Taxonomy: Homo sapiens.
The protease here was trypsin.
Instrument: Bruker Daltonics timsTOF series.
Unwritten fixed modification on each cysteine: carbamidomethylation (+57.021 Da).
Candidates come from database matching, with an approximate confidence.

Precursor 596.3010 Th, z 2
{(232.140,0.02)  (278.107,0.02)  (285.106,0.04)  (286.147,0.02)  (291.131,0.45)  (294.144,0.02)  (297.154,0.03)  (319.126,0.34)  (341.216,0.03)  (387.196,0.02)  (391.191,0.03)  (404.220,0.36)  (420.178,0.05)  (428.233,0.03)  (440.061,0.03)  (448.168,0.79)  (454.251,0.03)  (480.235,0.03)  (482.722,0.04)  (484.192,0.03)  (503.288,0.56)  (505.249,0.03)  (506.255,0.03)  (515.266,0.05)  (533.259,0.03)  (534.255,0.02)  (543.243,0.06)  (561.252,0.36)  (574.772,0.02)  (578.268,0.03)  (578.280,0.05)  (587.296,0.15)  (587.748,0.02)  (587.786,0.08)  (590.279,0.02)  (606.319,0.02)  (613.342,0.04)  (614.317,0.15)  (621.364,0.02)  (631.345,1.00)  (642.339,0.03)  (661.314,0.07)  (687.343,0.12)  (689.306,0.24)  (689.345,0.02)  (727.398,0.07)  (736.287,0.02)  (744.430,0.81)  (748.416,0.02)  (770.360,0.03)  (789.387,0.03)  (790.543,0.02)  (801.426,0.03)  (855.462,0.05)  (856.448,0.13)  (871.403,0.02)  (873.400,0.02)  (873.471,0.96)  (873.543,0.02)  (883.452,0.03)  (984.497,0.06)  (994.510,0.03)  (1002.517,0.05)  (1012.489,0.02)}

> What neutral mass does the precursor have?
(m/z − 1.00728) × 2 = 1190.587 Da.

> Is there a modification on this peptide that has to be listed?
Yes. Modification list: an acetaldehyde adduct on the N-terminus.

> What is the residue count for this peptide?
It has 10 residues.

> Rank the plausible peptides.
1. (+26.02)-YEELQVTAGR (0.90)

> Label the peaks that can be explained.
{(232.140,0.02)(y2)  (278.107,0.02)(?)  (285.106,0.04)(?)  (286.147,0.02)(y3-NH3)  (291.131,0.45)(a2)  (294.144,0.02)(?)  (297.154,0.03)(?)  (319.126,0.34)(b2)  (341.216,0.03)(int. LQV)  (387.196,0.02)(y4-NH3)  (391.191,0.03)(?)  (404.220,0.36)(y4)  (420.178,0.05)(a3)  (428.233,0.03)(y8-H2O(2+))  (440.061,0.03)(?)  (448.168,0.79)(b3)  (454.251,0.03)(?)  (480.235,0.03)(?)  (482.722,0.04)(?)  (484.192,0.03)(?)  (503.288,0.56)(y5)  (505.249,0.03)(?)  (506.255,0.03)(?)  (515.266,0.05)(?)  (533.259,0.03)(a4)  (534.255,0.02)(?)  (543.243,0.06)(b4-H2O)  (561.252,0.36)(b4)  (574.772,0.02)(?)  (578.268,0.03)(?)  (578.280,0.05)(?)  (587.296,0.15)(parent-H2O(2+))  (587.748,0.02)(?)  (587.786,0.08)(parent-NH3(2+))  (590.279,0.02)(?)  (606.319,0.02)(?)  (613.342,0.04)(y6-H2O)  (614.317,0.15)(y6-NH3)  (621.364,0.02)(?)  (631.345,1.00)(y6)  (642.339,0.03)(?)  (661.314,0.07)(a5)  (687.343,0.12)(?)  (689.306,0.24)(b5)  (689.345,0.02)(?)  (727.398,0.07)(y7-NH3)  (736.287,0.02)(?)  (744.430,0.81)(y7)  (748.416,0.02)(?)  (770.360,0.03)(b6-H2O)  (789.387,0.03)(?)  (790.543,0.02)(?)  (801.426,0.03)(?)  (855.462,0.05)(y8-H2O)  (856.448,0.13)(y8-NH3)  (871.403,0.02)(b7-H2O)  (873.400,0.02)(?)  (873.471,0.96)(y8)  (873.543,0.02)(?)  (883.452,0.03)(?)  (984.497,0.06)(y9-H2O)  (994.510,0.03)(?)  (1002.517,0.05)(y9)  (1012.489,0.02)(?)}